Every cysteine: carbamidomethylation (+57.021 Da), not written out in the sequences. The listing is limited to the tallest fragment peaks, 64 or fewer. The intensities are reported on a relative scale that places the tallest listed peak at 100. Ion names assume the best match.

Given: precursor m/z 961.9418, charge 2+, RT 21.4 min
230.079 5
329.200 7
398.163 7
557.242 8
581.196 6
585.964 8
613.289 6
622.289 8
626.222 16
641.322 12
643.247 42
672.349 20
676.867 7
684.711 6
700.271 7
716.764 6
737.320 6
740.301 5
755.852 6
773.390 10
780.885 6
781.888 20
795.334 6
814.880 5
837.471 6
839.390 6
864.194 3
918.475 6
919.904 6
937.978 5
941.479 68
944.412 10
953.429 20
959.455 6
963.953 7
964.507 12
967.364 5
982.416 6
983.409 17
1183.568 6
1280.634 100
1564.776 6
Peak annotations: 329.200 y(3) +GPR, 672.349 y(6) +QQS, 773.390 y(7) +T, 941.479 y(9) +PA, 1183.568 y(12) +GGQ, 1280.634 y(13) +P, 781.888 y(16)++ +PNA, 839.390 y(17)++ +D, 643.247 b(6), 740.301 b(7) +P, 982.416 b(10) +GGQ, 626.222 b(6)-NH3, 953.429 prec-NH3++, 230.079 int. ND
Suggested sequence: MNDPNAPGGQPATQQSGPR, 90%
Chemical formula: C77H123N27O29S; Monoisotopic mass: 1921.8701 Da; Precursor mass error: -0.5 ppm; Bonds covered: 8 of 18; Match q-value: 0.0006; Measured neutral mass: 1921.869 Da; Termini: one end was not made by the enzyme; Stretches of unproven order: M1-N2, P4-A6, G8-Q10, P11-A12, Q14-S16, G17-R19

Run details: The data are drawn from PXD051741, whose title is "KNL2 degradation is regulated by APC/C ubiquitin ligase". The sample comes from Arabidopsis thaliana. Proteolytic enzyme: trypsin. Acquisition instrument: maXis.